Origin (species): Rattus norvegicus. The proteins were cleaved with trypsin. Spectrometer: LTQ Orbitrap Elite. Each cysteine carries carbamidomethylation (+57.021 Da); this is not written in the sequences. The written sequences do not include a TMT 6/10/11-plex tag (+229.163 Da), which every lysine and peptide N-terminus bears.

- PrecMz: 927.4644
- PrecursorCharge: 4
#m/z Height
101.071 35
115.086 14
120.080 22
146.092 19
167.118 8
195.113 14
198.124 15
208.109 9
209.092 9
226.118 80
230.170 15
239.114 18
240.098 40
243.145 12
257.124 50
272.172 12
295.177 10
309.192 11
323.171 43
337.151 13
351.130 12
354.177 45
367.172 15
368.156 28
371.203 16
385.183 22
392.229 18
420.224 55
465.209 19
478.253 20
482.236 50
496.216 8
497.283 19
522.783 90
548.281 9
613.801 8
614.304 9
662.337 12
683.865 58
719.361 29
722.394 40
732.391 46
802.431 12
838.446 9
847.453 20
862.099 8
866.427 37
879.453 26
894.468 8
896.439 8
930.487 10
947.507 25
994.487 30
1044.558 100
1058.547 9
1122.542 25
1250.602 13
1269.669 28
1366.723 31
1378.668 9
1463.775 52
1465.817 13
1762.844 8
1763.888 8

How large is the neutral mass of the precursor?
Computed: 3705.828 Da. Method: (m/z − 1.00728) × 4.

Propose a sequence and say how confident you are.
M[Oxidation]TPSGFQQQQQQQPQQQPPPQPPQPQPQPR
How sure: confident
Not ruled out: n/a

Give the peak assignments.
y2 272.172, y4 497.283, y6 722.394, y8 947.507, y9 1044.558, y9++ 522.783, y11 1269.669, y12 1366.723, y12++ 683.865, y13 1463.775, y13++ 732.391, b2 478.253, b4 662.337, b5 719.361, b6 866.427, b7 994.487, b8 1122.542, b9 1250.602, b10 1378.668, b13 1762.844, y8-NH3 930.487, b6-CH4SO 802.431, b8-CH4SO 1058.547, int. PP-CO 167.118, int. PP 195.113, int. QP-CO 198.124, int. QP 226.118, int. QQ 257.124, int. QPP 323.171, int. QQP 354.177, int. QQQ 385.183, int. QPPP 420.224, int. QQQP 482.236, int. PQPPQ 548.281, imm Q 101.071, imm F 120.080, cleaved tag 230.170

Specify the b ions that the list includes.
b2, b4, b5, b6, b7, b8, b9, b10 and b13.